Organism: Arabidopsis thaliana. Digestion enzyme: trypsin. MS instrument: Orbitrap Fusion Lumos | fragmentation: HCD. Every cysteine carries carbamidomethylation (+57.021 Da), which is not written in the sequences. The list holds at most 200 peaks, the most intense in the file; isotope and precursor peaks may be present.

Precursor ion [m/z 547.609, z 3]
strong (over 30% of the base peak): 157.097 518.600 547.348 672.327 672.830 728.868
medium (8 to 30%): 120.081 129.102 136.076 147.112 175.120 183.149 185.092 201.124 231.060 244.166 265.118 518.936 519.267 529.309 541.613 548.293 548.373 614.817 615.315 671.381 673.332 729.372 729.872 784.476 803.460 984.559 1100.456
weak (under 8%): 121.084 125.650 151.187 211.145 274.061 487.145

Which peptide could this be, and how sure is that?
* SPIDDEAELSRPSPK	almost certain

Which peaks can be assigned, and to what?
129.102 y1-H2O, 147.112 y1, 157.097 a2, 183.149 int. PI-CO, 185.092 b2, 201.124 int. LS, 211.145 int. PI, 231.060 int. DD, 244.166 y2, 518.600 y14+++, 518.936 y14+++ isotope, 519.267 y14+++ 2nd isotope, 541.613 prec-H2O+++, 614.817 y11++, 615.315 y11++ isotope, 671.381 y6, 672.327 y12++, 672.830 y12++ isotope, 673.332 y12++ 2nd isotope, 728.868 y13++, 729.372 y13++ isotope, 729.872 y13++ 2nd isotope, 784.476 y7, 984.559 y9